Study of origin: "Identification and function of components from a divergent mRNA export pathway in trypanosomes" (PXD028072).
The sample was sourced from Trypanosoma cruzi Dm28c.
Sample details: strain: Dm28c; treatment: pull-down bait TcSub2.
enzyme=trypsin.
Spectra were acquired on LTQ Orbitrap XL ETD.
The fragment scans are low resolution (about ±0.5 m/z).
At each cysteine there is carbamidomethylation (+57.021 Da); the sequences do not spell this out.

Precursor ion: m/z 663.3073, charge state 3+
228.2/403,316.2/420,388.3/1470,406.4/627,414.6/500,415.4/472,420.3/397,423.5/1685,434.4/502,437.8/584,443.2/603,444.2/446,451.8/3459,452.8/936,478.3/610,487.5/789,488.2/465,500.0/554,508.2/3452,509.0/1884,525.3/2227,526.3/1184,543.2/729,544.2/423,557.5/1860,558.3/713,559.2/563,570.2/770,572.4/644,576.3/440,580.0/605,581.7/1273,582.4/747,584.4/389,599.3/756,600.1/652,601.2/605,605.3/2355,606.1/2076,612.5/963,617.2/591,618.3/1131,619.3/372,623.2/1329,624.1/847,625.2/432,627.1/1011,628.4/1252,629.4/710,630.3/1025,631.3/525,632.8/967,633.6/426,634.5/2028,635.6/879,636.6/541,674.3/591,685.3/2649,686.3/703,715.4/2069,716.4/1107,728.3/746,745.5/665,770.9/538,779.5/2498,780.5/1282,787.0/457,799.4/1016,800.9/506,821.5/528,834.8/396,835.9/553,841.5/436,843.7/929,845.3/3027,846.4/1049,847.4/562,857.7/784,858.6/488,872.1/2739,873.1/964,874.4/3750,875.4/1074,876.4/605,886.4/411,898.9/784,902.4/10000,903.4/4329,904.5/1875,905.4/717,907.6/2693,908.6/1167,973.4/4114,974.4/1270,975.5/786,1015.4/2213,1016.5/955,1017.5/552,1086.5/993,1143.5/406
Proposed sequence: SSAGQKDAEVIGCCHNVR (confidence 99%)
Molecular formula: C78H130N28O29S2
Precursor error: +0.0 ppm
Share of listed intensity explained: 56%
Source protein: Uncharacterized protein (TCDM_06825, V5BFQ6)
Residues: 439-456
Taxon: Trypanosoma cruzi
Residues the ladder does not order: S2-A3, A8-E9, N16-R18
Identified fragments: y3+ (388.3) | y6++ (423.5) | b9++ (437.8) | y7++ (451.8) | y8++ (508.2) | y4+ (525.3) | y15+++ (581.7) | y16+++ or b17+++ (605.3) | y17+++ (634.5) | b7+ (674.3) | y5+ (685.3) | y5+ 13C (686.3) | y12++ (715.4) | b8-NH3+ (728.3) | y13++ (779.5) | b15++ (800.9) | y14++ (843.7) | y6+ (845.3) | y6+ 13C (846.4) | y15++ (872.1) | b9+ (874.4) | b9+ 13C (875.4) | y7+ (902.4) | y7+ 13C (903.4) | y16++ or b17++ (907.6) | b10+ (973.4) | b10+ 13C (974.4) | y8+ (1015.4) | y8+ 13C (1016.5) | b11+ (1086.5) | b12+ (1143.5)